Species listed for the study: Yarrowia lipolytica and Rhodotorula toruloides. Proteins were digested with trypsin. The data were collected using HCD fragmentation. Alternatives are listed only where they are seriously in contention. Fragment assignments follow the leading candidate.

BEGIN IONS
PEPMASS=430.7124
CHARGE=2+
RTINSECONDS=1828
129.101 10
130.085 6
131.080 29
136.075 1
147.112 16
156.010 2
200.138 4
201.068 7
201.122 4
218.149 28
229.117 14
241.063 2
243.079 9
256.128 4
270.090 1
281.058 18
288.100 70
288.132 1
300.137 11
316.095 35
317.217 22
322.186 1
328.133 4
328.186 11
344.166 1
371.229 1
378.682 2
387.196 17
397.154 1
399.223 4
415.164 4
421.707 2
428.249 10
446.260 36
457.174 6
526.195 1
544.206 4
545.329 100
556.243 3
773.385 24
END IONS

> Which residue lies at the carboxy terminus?
It is lysine (K).

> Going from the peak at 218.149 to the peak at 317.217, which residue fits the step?
A residue mass of 99.068, that of valine (V), matches the observed gap of 99.068.

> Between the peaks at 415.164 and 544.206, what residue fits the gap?
The spacing of 129.042 matches glutamate (E), whose residue mass is 129.043.

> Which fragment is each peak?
{"147.112": "y1", "218.149": "y2", "317.217": "y3", "446.260": "y4", "545.329": "y5", "773.385": "y6", "387.196": "y6++", "316.095": "b2", "415.164": "b3", "544.206": "b4", "129.101": "y1-H2O", "130.085": "y1-NH3", "200.138": "y2-H2O", "201.122": "y2-NH3", "428.249": "y4-H2O", "378.682": "y6-NH3++", "397.154": "b3-H2O", "526.195": "b4-H2O", "288.100": "a2", "421.707": "precursor-H2O++", "229.117": "int VE", "300.137": "int C(+125.05)V-CO", "328.133": "int C(+125.05)V", "328.186": "int VEV", "399.223": "int VEVA", "457.174": "int C(+125.05)VE", "556.243": "int C(+125.05)VEV"}

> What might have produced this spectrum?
{"SC(+125.05)VEVAK": 0.99}

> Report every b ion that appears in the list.
b2, b3 and b4.

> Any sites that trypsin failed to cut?
None.